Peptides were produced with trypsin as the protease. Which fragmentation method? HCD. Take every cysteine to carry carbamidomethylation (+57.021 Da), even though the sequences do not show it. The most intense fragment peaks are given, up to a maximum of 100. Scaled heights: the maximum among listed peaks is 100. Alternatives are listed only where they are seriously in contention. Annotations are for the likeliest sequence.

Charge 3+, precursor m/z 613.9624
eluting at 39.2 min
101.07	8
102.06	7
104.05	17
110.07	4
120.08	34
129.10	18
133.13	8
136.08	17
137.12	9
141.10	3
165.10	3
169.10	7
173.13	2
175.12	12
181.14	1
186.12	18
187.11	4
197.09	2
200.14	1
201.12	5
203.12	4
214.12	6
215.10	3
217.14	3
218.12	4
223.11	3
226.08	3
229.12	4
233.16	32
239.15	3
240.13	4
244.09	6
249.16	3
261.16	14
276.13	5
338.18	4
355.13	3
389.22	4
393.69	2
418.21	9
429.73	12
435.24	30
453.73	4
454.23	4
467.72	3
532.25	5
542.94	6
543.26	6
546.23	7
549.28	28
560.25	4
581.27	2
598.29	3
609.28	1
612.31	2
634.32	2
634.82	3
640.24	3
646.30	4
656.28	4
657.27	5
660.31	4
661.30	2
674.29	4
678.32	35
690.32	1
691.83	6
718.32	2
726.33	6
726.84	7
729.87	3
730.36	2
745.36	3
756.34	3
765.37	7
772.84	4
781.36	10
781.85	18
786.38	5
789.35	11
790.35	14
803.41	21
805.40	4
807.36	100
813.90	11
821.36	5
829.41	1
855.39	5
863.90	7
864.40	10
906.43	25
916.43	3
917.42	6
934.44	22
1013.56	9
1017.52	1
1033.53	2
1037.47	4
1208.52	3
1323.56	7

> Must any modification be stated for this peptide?
No.

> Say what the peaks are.
175.12 -> y1 +R | 338.18 -> y2 +Y | 435.24 -> y3 +P | 218.12 -> y3^2 | 549.28 -> y4 +N | 678.32 -> y5 +E | 807.36 -> y6 +E | 906.43 -> y7 +V | 1037.47 -> y8 +M | 1323.56 -> y11 +DGN | 726.33 -> y12^2 +K | 790.35 -> y13^2 +Q | 863.90 -> y14^2 +F | 261.16 -> b2 +IF | 389.22 -> b3 +Q | 803.41 -> b7 | 934.44 -> b8 +M | 467.72 -> b8^2 | 646.30 -> b11^2 +VEE | 418.21 -> y3-NH3 | 532.25 -> y4-NH3 | 660.31 -> y5-H2O | 661.30 -> y5-NH3 | 789.35 -> y6-H2O | 781.36 -> y13-H2O^2 | 781.85 -> y13-NH3^2 | 855.39 -> y14-NH3^2 | 786.38 -> b7-NH3 | 393.69 -> b7-NH3^2 | 916.43 -> b8-H2O | 917.42 -> b8-NH3 | 233.16 -> a2 | 201.12 -> int(VE-CO) | 226.08 -> int(EN-H2O) | 229.12 -> int(VE) | 244.09 -> int(EN) | 276.13 -> int(FQ) | 101.07 -> imm Q | 102.06 -> imm E | 104.05 -> imm M | 120.08 -> imm F | 136.08 -> imm Y | 864.40 -> y14^2 iso1

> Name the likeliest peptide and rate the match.
IFQKDGNMVEENPYR
Certainty: 0.99